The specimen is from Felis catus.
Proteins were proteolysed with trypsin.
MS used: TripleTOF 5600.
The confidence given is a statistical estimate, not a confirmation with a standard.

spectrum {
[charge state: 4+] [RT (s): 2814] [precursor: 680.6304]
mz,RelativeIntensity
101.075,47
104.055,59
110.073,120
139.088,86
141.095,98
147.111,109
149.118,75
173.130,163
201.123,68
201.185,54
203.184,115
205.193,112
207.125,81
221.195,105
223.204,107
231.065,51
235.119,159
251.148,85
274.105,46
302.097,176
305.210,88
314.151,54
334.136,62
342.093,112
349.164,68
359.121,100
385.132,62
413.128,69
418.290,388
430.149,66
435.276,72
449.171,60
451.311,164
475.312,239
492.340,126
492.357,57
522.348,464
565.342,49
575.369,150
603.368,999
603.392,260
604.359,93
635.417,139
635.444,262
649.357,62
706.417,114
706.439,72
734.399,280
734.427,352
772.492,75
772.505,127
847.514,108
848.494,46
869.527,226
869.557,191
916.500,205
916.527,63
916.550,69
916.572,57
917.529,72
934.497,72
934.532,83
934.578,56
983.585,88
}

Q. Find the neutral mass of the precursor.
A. Neutral mass: 2718.492 Da; formula: (m/z − 1.00728) × 4.

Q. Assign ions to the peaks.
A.
* 451.31 = y1
* 522.35 = y2
* 635.44 = y3
* 772.49 = y4
* 869.56 = y5
* 435.28 = y5 2+
* 983.59 = y6
* 418.29 = b1
* 475.31 = b2
* 603.37 = b3
* 734.43 = b4
* 847.51 = b5
* 934.53 = b6
* 706.42 = y10-H2O 2+
* 916.53 = b6-H2O
* 575.37 = a3
* 201.12 = LS internal
* 235.12 = PH internal
* 251.15 = HL internal
* 302.10 = DDA internal
* 334.14 = DAF internal
* 104.06 = immonium M
* 110.07 = immonium H
* 305.21 = intact tag
* 917.53 = b6-H2O isotope

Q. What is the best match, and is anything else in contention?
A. [iTRAQ8plex]-LGQMLSIQDDAFINPHLAK[iTRAQ8plex] 0.99

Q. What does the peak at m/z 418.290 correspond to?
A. For m/z 418.290, the assignment is b1: the first residue (L), charge 1+.